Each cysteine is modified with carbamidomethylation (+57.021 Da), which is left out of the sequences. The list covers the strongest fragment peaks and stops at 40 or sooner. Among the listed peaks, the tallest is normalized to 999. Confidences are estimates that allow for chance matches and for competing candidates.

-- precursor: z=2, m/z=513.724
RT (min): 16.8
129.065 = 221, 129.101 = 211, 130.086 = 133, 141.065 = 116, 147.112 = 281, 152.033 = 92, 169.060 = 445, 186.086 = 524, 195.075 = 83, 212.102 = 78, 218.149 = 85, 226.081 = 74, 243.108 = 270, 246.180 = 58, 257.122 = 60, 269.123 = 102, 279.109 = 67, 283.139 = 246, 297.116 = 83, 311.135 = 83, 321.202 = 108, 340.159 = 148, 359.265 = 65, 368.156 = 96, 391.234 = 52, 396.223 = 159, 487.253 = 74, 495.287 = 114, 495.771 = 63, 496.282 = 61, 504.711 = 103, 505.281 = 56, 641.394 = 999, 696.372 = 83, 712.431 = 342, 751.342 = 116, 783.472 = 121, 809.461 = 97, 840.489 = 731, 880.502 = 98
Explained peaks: {"y1": 147.112, "y3": 391.234, "y6": 751.342, "y1-H2O": 129.101, "y1-NH3": 130.086, "b2-CH4SO": 212.102, "parent-H2O(2+)": 504.711}
Interpretation: QM[Oxidation]CAELMK
Assignment confidence: 85%
Molecular formula: C40H71N11O14S3; Matched intensity: 14%; Cleavages seen: 3 of 7; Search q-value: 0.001; Protein: glutamine synthetase (gln-6, O02225); Measured neutral mass: 1025.433 Da; Stretches of unproven order: Q1-M2, C3-E5, L6-M7

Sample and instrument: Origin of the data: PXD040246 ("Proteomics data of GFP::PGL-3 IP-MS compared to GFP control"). This sample is of Caenorhabditis elegans origin. Recorded for this sample: material: embryos; treatment: heat stress (26 °C); extract: GFP-Trap immunoprecipitation. Proteins were subjected to digestion with trypsin. MS instrument: Orbitrap Exploris 480 | fragmentation: HCD.